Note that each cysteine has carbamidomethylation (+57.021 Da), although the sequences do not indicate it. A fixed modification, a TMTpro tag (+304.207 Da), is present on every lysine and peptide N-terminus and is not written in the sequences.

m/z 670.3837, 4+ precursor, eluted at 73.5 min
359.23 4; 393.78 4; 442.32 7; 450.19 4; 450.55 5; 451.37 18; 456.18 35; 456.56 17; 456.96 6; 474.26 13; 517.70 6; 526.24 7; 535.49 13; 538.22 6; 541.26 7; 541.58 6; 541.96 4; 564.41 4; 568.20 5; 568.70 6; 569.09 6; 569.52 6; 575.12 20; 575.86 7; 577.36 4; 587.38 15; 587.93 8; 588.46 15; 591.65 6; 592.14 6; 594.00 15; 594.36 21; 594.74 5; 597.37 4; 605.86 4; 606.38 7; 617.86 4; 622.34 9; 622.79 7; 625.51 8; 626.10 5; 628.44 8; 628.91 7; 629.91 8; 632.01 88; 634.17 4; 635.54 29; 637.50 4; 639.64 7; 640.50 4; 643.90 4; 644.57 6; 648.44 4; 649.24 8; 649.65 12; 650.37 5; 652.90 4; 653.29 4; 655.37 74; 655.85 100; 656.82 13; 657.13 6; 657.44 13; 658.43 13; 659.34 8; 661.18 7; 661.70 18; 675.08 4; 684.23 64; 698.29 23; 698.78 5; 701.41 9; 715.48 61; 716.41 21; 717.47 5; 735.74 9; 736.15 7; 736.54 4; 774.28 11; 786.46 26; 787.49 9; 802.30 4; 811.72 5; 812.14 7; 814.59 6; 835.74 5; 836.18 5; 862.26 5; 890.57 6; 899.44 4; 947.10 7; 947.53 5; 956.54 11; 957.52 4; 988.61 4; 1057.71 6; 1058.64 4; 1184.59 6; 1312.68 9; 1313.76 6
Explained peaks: {"359.23": "y3", "474.26": "y4", "587.38": "y5", "658.43": "y6", "715.48": "y7", "786.46": "y8", "956.54": "y10", "1057.71": "y11", "1312.68": "y14", "442.32": "b1", "684.23": "b6²⁺", "575.12": "b10³⁺", "890.57": "b11²⁺", "594.36": "b11³⁺", "947.10": "b12²⁺", "632.01": "b12³⁺", "655.85": "b13³⁺", "774.28": "b17³⁺", "698.29": "b15³⁺ or y7-NH3", "716.41": "y7 13C", "957.52": "y10 13C", "1058.64": "y11 13C", "1313.76": "y14 13C"}
Peptide: HVYTEKPSATGLAGALDLAR
Chance of being right: 99%
Competing matches: none in contention
Precursor mass error: +0.3 ppm | Matched intensity: 45% | Organism: Streptomyces formicae | Observed mass: 2677.506 Da | Residues whose order the peaks leave open: V2-K6, P7-A9, L18-R20

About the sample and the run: Source species: Streptomyces formicae. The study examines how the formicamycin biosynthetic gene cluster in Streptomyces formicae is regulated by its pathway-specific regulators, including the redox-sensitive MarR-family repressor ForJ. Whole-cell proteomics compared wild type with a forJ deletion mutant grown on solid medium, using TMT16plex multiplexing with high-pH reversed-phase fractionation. Recorded for this sample: material: whole-cell biomass; medium: SFM agar; time: 5 days growth. The proteins were cleaved with trypsin. Instrument = Orbitrap Eclipse; fragmentation = CID. Fragments were measured at unit resolution, so match them within 0.5 m/z.